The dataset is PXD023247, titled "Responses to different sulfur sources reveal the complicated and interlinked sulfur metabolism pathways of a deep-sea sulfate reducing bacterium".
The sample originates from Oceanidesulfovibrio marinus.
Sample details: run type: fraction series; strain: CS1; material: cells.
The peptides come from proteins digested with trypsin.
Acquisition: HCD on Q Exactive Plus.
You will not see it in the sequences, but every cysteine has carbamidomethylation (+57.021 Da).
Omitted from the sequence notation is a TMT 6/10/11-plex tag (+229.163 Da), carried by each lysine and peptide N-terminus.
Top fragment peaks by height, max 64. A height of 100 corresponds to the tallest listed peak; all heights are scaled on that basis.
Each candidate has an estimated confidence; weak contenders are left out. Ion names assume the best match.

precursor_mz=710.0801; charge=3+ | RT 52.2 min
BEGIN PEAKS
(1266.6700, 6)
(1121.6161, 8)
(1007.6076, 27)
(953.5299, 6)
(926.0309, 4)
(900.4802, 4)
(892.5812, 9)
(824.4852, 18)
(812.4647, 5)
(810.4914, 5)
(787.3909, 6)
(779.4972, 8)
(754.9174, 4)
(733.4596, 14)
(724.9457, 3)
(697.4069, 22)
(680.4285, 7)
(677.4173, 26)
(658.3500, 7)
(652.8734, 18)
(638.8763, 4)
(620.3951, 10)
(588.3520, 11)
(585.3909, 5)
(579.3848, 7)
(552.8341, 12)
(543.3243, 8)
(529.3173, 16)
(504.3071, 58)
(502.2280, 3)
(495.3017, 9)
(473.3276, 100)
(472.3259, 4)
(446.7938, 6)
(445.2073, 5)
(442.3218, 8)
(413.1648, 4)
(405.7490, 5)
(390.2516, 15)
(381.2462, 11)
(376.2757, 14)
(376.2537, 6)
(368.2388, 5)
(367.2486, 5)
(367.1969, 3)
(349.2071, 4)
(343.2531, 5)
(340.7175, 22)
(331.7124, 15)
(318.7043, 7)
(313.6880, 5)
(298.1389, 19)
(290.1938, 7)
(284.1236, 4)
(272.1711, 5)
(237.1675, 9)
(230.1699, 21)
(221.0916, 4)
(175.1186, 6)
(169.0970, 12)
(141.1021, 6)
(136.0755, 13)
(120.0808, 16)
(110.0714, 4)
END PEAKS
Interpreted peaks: 473.3276 = y2, 504.3071 = b7++, 1007.6076 = b7, 677.4173 = y4, 340.7175 = b4++, 230.1699 = intact tag, 298.1389 = int PAE, 652.8734 = b10++, 824.4852 = y5, 120.0808 = immonium F, 331.7124 = b4-H2O++, 390.2516 = b5++, 376.2757 = y1, 169.0970 = int PA, 552.8341 = b8++, 381.2462 = b5-H2O++, 588.3520 = b9++, 620.3951 = y3, 495.3017 = b7-H2O++, 237.1675 = y2++, 892.5812 = b6, 1121.6161 = y8, 442.3218 = b2, 779.4972 = b5, 680.4285 = b4, 290.1938 = b3++, 579.3848 = b3, 446.7938 = b6++, 141.1021 = int PA-CO, 953.5299 = y6, 343.2531 = b1, 445.2073 = int PAEF, 754.9174 = b12++, 284.1236 = int DPA, 110.0714 = immonium H, 413.1648 = int DPAE, 502.2280 = int PAEFG
Matches:
1. LVHTVLDPAEFGFPK	0.99
PTMs: only the fixed ones
Formula: C96[13C]8H160N20[15N]2O25
Calculated monoisotopic mass: 2127.2134 Da
Precursor mass error: +2.4 ppm
Bond coverage: 14 of 14
Protein: Anthranilate phosphoribosyltransferase (trpD, A0A6P1ZL23)
Protein's organism: Oceanidesulfovibrio marinus
Observed mass: 2127.218 Da
Specificity: one end was not made by the enzyme
Order taken from the database: none